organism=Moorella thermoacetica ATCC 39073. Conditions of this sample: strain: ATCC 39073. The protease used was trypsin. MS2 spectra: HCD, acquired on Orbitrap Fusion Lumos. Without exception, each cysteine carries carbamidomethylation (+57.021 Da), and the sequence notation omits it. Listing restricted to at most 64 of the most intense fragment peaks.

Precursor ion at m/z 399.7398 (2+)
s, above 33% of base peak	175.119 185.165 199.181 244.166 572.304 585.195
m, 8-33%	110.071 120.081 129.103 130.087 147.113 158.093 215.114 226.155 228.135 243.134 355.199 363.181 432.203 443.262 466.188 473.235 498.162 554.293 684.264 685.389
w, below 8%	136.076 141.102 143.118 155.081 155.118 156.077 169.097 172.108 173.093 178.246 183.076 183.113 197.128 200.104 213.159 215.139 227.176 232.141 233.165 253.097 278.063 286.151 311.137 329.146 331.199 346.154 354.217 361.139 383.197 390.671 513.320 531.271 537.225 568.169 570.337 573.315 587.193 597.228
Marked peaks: y1-H2O at 129.10 | y1-NH3 at 130.09 | y1 at 147.11 | a2 at 199.18 | y2-H2O at 226.16 | b2 at 227.18 | y2 at 244.17 | internal EAQ-H2O at 311.14 | internal EAQ at 329.15 | y3-NH3 at 355.20 | y4 at 443.26 | y5-H2O at 554.29 | y5 at 572.30 | y6 at 685.39
Proposed peptides:
1. LLEAQPK | near certain, 99%
Monoisotopic mass: 797.4647 Da; Precursor mass error: +0.4 ppm; Matched intensity: 36%; Cleavages seen: 5 of 6; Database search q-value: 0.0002; Order not fixed by the main ion series: A4-Q5